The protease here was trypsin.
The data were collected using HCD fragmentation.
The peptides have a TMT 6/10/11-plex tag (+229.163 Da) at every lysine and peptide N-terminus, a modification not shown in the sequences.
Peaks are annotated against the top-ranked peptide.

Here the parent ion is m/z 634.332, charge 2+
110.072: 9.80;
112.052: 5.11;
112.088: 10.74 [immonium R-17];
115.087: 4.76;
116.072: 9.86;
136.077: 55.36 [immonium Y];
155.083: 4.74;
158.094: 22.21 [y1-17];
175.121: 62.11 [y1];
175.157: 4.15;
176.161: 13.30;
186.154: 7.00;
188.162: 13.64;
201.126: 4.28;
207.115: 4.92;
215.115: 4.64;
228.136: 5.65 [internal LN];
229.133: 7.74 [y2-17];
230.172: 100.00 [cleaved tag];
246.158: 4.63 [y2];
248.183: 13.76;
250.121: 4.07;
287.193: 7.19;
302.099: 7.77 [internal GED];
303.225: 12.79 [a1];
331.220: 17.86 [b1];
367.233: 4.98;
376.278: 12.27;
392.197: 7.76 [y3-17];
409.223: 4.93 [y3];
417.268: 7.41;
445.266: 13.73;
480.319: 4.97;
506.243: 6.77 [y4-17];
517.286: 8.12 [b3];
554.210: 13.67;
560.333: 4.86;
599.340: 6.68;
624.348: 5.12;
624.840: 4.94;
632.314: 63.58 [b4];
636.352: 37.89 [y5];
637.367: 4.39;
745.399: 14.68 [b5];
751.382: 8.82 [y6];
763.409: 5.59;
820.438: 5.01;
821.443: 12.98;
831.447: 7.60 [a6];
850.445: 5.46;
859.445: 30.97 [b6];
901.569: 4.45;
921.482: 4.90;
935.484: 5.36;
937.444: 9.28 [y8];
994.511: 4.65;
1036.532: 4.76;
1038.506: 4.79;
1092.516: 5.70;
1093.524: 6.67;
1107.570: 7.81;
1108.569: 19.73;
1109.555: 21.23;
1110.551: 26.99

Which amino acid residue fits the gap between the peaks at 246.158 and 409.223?
gap=163.065; residue=tyrosine (Y); residue mass=163.063

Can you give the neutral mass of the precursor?
Result 1266.649 Da; calc: (m/z − 1.00728) × 2.

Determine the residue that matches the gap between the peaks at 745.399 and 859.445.
The two peaks differ by 114.046; this matches asparagine (N), residue mass 114.043.

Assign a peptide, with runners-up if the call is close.
TGEDLNYAR (prob. 0.99)

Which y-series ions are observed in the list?
y1, y2, y3, y5, y6 and y8.

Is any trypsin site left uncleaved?
It has none.

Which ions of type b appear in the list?
b1, b3, b4, b5 and b6.